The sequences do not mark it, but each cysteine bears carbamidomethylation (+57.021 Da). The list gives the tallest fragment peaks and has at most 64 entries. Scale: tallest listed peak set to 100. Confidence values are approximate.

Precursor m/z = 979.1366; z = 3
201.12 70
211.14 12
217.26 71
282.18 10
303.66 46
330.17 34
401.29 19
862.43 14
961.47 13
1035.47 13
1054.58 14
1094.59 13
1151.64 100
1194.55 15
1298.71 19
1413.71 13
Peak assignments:
- y3, 401.29
- y9, 1054.58
- y10, 1151.64
- y11, 1298.71
- y12, 1413.71
- y17++, 961.47
- y21++, 1194.55
- b2, 201.12
- b3, 330.17
Assignment: SLEFAGFDFAGNEHDFPPQEIADLIR
P(correct): 90%
Other possibilities: none
Intensity explained: 63%
Bonds covered: 9 of 25
Protein: Adenosine deaminase (add, Q8DTN8)
Position in protein: 172-197
Order taken from the database: S1-L2, F4-A5, G6-F9, A10-H14, P18-D23, L24-R26

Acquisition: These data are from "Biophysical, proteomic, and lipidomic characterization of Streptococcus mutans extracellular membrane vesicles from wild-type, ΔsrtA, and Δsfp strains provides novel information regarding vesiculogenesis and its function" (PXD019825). This sample is of Streptococcus mutans serotype C origin. The sample: material: cytoplasmic membrane; medium: Terleckyj defined medium; genotype: wild type. The enzyme used for digestion was trypsin. For these measurements the instrument was Q Exactive HF.